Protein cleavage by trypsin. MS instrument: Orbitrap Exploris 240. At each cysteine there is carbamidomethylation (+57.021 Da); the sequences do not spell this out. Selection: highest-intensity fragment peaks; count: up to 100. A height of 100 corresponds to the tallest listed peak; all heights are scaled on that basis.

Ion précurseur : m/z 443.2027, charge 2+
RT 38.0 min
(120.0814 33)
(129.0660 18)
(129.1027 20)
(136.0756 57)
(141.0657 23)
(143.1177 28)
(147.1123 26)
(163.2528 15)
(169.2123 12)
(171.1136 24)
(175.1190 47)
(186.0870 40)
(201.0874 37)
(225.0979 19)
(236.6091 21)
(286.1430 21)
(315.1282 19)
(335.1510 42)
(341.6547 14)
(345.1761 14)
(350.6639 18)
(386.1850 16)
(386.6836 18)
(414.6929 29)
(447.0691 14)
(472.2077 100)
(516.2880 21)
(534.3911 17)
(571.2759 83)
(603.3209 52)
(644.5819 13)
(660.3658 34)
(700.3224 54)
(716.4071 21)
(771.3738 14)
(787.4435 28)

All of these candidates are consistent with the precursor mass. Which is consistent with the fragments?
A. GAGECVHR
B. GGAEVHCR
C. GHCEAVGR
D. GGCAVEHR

GGAEVHCR, listed as B. The number of matched b and y ions is 9 for A, 11 for B, 2 for C and 3 for D.

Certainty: high
Peak labels: 175.1190 y1 | 335.1510 y2 | 472.2077 y3 | 571.2759 y4 | 286.1430 y4(2+) | 700.3224 y5 | 350.6639 y5(2+) | 386.1850 y6(2+) | 414.6929 y7(2+) | 186.0870 b3 | 315.1282 b4 | 341.6547 y5-H2O(2+) | 129.0660 int(GA) | 201.0874 int(AE)